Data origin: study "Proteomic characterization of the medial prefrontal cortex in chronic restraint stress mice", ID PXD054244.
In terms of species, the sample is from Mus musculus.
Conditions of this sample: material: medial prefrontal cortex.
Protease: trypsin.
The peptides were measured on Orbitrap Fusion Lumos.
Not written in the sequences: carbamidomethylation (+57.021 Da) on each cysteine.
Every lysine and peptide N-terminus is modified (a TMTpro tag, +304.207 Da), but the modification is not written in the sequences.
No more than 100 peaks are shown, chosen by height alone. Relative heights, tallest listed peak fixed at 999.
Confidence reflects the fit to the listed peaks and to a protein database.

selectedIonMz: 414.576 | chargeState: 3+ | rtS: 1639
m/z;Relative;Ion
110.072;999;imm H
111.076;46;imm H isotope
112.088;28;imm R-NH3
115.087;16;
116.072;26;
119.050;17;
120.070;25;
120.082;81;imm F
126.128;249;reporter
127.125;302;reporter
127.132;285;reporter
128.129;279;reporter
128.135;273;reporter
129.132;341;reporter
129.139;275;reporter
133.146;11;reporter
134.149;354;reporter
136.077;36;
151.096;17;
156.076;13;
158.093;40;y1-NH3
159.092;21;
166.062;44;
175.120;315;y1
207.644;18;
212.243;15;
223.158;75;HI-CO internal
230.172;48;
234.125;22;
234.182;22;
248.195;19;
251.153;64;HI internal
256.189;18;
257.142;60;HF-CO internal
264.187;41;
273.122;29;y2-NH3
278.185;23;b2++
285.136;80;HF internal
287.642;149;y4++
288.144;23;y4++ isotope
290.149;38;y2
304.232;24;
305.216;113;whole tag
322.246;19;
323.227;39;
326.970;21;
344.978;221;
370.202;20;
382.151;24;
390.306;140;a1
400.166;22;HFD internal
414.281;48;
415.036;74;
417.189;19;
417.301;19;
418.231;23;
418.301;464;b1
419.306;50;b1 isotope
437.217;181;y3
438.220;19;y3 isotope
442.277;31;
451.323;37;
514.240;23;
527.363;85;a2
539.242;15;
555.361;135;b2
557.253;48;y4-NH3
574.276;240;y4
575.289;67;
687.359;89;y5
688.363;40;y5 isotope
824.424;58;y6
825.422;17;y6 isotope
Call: LHIHFDR, confident, 99%
Molecular formula: C51[13C]7H89N15[15N]2O13
Backbone bonds with an ion: 6 of 6
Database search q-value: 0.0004
Organism: Mus musculus
Neutral mass: 1240.706 Da
Residues whose order the peaks leave open: none